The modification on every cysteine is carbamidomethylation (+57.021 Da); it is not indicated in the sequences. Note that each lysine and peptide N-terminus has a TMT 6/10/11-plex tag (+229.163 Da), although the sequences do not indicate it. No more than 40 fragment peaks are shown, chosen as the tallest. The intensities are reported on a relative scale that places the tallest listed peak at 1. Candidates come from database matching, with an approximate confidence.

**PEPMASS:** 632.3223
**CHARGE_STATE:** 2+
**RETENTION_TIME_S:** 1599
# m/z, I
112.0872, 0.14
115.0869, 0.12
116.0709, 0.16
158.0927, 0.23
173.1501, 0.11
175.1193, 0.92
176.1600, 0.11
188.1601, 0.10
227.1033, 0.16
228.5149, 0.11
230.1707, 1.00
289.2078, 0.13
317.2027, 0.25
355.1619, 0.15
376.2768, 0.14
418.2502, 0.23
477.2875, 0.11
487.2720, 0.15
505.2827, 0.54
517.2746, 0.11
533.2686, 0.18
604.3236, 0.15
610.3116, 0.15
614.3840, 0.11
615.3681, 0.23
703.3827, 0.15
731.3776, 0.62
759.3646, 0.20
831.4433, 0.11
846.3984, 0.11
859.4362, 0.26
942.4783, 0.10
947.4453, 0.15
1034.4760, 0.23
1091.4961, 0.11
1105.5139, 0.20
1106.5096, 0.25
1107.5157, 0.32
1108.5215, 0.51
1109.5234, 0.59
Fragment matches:
* 175.1193 = y1 +R
* 533.2686 = y4 +QTE
* 759.3646 = y6 +PE
* 846.3984 = y7 +S
* 947.4453 = y8 +T
* 317.2027 = b1 +S
* 418.2502 = b2 +T
* 505.2827 = b3 +S
* 731.3776 = b5 +PE
* 859.4362 = b6 +Q
* 158.0927 = y1-NH3
* 487.2720 = b3-H2O
* 942.4783 = b7-H2O
* 289.2078 = a1
* 477.2875 = a3
* 703.3827 = a5
* 831.4433 = a6
* 227.1033 = int. PE
* 355.1619 = int. PEQ
* 112.0872 = immonium R-NH3
* 230.1707 = whole tag
Peptide candidates: {"STSPEQTER": "confident"}
Formula: C48[13C]4H87N14[15N]O21
Monoisotopic mass: 1262.6305 Da
Precursor mass error: -0.4 ppm
Matched intensity: 61%
Backbone bonds with an ion: 6 of 8
Taxon: Saccharomyces cerevisiae
Observed mass: 1262.630 Da

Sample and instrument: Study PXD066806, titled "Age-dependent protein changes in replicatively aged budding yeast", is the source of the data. The sample was taken from Saccharomyces cerevisiae. Conditions of this sample: strain: BY4743 (diploid); material: isolated nuclei. Protease: trypsin. Measurements were performed with Q Exactive as the instrument.